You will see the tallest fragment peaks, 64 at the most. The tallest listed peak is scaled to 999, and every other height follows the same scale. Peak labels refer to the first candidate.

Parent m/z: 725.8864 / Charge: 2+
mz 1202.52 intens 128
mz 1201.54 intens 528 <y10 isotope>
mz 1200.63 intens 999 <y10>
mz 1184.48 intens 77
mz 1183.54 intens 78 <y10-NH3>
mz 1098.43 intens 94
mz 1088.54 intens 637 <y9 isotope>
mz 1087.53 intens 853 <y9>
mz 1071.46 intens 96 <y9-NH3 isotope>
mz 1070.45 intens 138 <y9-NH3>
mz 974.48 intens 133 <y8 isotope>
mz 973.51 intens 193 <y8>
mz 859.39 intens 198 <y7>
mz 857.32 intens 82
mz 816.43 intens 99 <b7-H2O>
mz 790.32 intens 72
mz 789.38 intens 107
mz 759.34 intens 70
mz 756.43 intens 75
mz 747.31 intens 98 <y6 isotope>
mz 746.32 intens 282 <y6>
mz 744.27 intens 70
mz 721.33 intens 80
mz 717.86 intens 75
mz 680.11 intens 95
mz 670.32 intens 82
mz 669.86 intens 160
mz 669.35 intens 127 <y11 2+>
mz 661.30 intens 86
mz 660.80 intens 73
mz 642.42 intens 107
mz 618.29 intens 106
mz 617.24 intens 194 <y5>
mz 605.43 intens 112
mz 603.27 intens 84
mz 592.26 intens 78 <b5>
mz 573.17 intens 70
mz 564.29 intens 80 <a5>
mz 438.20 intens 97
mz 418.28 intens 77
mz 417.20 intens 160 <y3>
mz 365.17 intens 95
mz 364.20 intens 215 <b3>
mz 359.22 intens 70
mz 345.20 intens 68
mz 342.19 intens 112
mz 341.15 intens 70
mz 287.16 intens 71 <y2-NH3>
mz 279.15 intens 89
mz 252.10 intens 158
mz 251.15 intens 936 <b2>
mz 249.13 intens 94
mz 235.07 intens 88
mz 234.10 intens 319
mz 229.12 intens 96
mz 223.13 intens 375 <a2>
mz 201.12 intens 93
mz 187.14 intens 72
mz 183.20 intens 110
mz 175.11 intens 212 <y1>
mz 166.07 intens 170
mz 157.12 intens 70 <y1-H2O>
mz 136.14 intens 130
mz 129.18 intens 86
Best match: LHINNLEAELER
Confidence: near certain
Other contenders: none in contention
Mods: none; Elemental formula: C62H103N19O21; Theoretical neutral mass: 1449.7576 Da; Error: +0.5 ppm; Explained intensity: 63%; Bonds covered: 9 of 11; Species: Trichodesmium erythraeum; Precursor neutral mass: 1449.758 Da; Stretches of unproven order: A8-E9, L10-E11

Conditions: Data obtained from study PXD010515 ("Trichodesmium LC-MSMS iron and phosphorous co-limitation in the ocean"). Taxonomy: Trichodesmium erythraeum IMS101. Proteolysis was carried out with trypsin. Analysis was carried out on Orbitrap Fusion. MS2 resolution: low (0.5 m/z tolerance).